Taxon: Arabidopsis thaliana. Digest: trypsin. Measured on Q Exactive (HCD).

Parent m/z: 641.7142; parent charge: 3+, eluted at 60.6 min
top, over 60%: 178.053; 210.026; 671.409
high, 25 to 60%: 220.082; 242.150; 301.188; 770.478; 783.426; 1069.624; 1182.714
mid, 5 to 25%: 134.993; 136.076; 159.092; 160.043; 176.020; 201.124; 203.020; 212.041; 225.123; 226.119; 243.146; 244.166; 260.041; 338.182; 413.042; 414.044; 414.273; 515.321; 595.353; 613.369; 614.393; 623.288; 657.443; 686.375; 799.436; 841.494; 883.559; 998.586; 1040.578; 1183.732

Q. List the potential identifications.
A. LQTGVNKLADLVGVTLGPK [confident, 99%]

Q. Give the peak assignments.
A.
201.124 int(VT)
225.123 b2-NH3
242.150 b2
243.146 int(NK)
244.166 y2
301.188 y3
414.273 y4
515.321 y5
614.393 y6
671.409 y7
770.478 y8
841.494 y17²⁺
883.559 y9
998.586 y10
1040.578 b10
1069.624 y11
1182.714 y12

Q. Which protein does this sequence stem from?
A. Chaperonin 60 subunit beta 2, chloroplastic (CPN60B2, Q9LJE4), residues 67 to 85; the same sequence is also encoded elsewhere (other genes: 2).

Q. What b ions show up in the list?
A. b2 and b10.